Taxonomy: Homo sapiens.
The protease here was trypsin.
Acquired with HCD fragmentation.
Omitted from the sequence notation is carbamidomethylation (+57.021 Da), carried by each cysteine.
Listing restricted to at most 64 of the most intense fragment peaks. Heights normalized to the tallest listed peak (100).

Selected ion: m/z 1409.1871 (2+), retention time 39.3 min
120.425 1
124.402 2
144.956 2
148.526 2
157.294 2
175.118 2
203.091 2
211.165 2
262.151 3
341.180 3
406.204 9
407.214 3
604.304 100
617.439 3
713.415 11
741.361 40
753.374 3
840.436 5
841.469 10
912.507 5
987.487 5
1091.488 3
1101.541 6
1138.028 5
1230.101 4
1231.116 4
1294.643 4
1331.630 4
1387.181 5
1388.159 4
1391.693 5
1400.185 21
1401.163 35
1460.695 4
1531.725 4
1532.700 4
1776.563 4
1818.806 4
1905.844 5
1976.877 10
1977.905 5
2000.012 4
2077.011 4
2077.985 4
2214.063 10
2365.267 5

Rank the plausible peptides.
TKELAGLQASGTEAETENFVHPTGSSR
Probability: 0.99

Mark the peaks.
y6 (604.304); y7 (741.361); precursor-H2O++ (1400.185); b7 (713.415); b21 (2214.063); b8 (841.469); y19 (1976.877); y4 (406.204); y10 (1101.541); b9 (912.507); y8 (840.436); b19 (1977.905); y22++ (1138.028); y18 (1905.844); y9 (987.487); b20 (2077.011); y12 (1331.630); y17 (1818.806); y14 (1531.725); y13 (1460.695); y24++ (1230.101); y2 (262.151); b3-H2O (341.180); y1 (175.118)

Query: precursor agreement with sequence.
By calculation the m/z is 1409.1861, which means an error of +0.7 ppm.